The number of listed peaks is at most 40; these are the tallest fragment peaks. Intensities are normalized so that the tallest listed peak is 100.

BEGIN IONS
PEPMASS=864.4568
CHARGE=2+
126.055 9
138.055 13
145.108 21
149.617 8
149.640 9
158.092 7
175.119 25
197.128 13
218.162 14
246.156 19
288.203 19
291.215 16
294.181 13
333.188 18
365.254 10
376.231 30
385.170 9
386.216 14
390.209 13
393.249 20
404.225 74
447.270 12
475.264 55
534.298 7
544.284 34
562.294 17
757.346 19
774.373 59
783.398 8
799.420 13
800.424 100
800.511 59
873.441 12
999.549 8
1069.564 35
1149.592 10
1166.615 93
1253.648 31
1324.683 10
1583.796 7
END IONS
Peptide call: (+144.10)-TSAASPPVVPSAEQSR
Estimated probability: 99%
Theoretical neutral mass: 1726.8972 Da
Explained intensity: 71%
Order not shown by the fragments: P7-V8, P10-E13, Q14-S15
Annotated peaks: 145.108 (intact tag) | 158.092 (y1-NH3+) | 175.119 (y1+) | 197.128 (internal-PV) | 218.162 (a1+) | 246.156 (b1+) | 294.181 (internal-PPV) | 333.188 (b2+) | 376.231 (a3+) | 385.170 (internal-PSAE) | 386.216 (b3-H2O+) | 390.209 (y3+) | 393.249 (internal-PPVV) | 404.225 (b3+) | 447.270 (a4+) | 475.264 (b4+) | 534.298 (a5+) | 544.284 (b5-H2O+) | 562.294 (b5+) | 757.346 (y7-NH3+) | 774.373 (y7+) | 873.441 (y8+) | 1069.564 (y10+) | 1149.592 (y11-NH3+) | 1166.615 (y11+) | 1253.648 (y12+) | 1324.683 (y13+)

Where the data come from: Material from Mus musculus was analysed. Sample details: material: sperm; itraq mix: Cmtm4 knockout and wild type. Proteolysis was carried out with trypsin. For these measurements the instrument was Q Exactive.